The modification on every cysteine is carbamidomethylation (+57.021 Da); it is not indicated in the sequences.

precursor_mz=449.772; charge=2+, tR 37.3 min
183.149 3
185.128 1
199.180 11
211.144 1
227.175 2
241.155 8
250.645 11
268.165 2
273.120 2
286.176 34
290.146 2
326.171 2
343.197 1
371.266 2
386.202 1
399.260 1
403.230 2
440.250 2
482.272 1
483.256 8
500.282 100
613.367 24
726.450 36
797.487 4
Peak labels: 500.282 y4, 726.450 y6, 286.176 b3, 613.367 y5, 199.180 internal LI-CO, 250.645 y4 2+, 483.256 y4-NH3, 797.487 y7, 183.149 internal IP-CO, 268.165 b3-H2O, 371.266 a4, 326.171 internal PLD, 403.230 y3, 273.120 y2-NH3, 227.175 internal LI, 290.146 y2, 185.128 internal AL, 211.144 internal IP, 482.272 y4-H2O, 386.202 y3-NH3, 399.260 b4
Best hit: TALIPLDR
Match confidence: confident, 99%
Modified residues: none
Calculated mass: 897.5284 Da
Backbone bonds with an ion: 6 of 7
From protein: Mmc1 C-terminal domain-containing protein (CTHT_0065250, G0SG69)
Residues whose order the peaks leave open: D7-R8

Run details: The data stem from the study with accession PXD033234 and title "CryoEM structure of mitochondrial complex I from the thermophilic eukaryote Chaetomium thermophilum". Sample species: Thermochaetoides thermophila. Sample conditions: material: purified mitochondrial complex I. The peptides come from proteins digested with trypsin. For these measurements the instrument was Orbitrap Fusion Lumos and fragmentation was done by HCD.